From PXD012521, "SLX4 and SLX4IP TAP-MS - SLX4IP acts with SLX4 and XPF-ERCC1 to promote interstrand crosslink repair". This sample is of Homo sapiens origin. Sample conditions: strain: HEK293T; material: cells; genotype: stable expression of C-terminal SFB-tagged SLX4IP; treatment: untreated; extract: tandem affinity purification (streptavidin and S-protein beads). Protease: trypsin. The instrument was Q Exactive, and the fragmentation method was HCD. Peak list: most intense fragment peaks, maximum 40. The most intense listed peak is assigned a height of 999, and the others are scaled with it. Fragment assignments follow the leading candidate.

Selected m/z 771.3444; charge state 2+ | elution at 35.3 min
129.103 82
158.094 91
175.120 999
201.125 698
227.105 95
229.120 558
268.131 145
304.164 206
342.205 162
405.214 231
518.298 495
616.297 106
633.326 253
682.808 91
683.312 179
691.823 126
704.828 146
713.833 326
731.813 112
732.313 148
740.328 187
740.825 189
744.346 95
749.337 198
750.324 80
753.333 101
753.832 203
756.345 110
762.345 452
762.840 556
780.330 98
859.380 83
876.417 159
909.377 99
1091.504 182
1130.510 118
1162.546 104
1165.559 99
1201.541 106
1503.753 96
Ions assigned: none made
Rank 1: no confident match
Precursor neutral mass: 1540.674 Da